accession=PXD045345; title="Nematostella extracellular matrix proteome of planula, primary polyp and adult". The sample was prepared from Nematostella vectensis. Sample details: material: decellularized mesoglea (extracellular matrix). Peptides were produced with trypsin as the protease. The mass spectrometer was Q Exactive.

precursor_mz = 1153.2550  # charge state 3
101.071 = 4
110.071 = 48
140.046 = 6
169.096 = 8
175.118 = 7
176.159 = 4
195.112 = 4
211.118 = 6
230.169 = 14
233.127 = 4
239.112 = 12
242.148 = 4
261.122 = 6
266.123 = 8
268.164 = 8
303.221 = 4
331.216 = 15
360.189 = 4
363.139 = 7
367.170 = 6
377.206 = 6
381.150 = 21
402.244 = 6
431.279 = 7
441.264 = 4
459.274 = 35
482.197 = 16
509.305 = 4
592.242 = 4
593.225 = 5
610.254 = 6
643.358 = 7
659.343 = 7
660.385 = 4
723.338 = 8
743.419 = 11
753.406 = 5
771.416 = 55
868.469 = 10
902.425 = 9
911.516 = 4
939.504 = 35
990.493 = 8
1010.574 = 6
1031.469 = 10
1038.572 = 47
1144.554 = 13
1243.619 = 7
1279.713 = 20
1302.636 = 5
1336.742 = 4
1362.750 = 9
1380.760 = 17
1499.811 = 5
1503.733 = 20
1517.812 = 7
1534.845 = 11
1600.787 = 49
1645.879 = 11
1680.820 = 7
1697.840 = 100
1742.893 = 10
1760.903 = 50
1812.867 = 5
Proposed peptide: (+229.16)-TQPSQPAVLQTHQDPPPYVIENEQENLR
Assignment confidence: 0.99
Could also be: none found
Chemical formula: C148[13C]4H238N41[15N]O50; Calculated monoisotopic mass: 3456.7477 Da; Error: -1.3 ppm; Intensity explained: 91%; Protein's organism: Nematostella vectensis; Order not fixed by the main ion series: P3-S4, L9-Q10, P17-Y18, N22-E23, Q24-E25, N26-L27
Matched peaks:
101.071 = 4 (imm. Q)
110.071 = 48 (imm. H)
140.046 = 6 (?)
169.096 = 8 (internal-PA)
175.118 = 7 (y1)
176.159 = 4 (?)
195.112 = 4 (internal-PP)
211.118 = 6 (internal-TH-CO)
230.169 = 14 (intact tag)
233.127 = 4 (internal-PY-CO)
239.112 = 12 (internal-TH)
242.148 = 4 (internal-LQ)
261.122 = 6 (internal-PY)
266.123 = 8 (internal-HQ)
268.164 = 8 (internal-PAV)
303.221 = 4 (a1)
331.216 = 15 (b1)
360.189 = 4 (internal-PYV)
363.139 = 7 (?)
367.170 = 6 (internal-QTH)
377.206 = 6 (?)
381.150 = 21 (internal-HQD)
402.244 = 6 (y3)
431.279 = 7 (a2)
441.264 = 4 (b2-H2O)
459.274 = 35 (b2)
482.197 = 16 (internal-THQD)
509.305 = 4 (internal-PAVLQ)
592.242 = 4 (?)
593.225 = 5 (?)
610.254 = 6 (?)
643.358 = 7 (b4)
659.343 = 7 (y5)
660.385 = 4 (?)
723.338 = 8 (?)
743.419 = 11 (a5)
753.406 = 5 (b5-H2O)
771.416 = 55 (b5)
868.469 = 10 (b6)
902.425 = 9 (y7)
911.516 = 4 (?)
939.504 = 35 (b7)
990.493 = 8 (?)
1010.574 = 6 (a8)
1031.469 = 10 (y8)
1038.572 = 47 (b8)
1144.554 = 13 (y9)
1243.619 = 7 (y10)
1279.713 = 20 (b10)
1302.636 = 5 (?)
1336.742 = 4 (?)
1362.750 = 9 (b11-H2O)
1380.760 = 17 (b11)
1499.811 = 5 (b12-H2O)
1503.733 = 20 (y12)
1517.812 = 7 (b12)
1534.845 = 11 (?)
1600.787 = 49 (y13)
1645.879 = 11 (b13)
1680.820 = 7 (y14-NH3)
1697.840 = 100 (y14)
1742.893 = 10 (b14-H2O)
1760.903 = 50 (b14)
1812.867 = 5 (y15)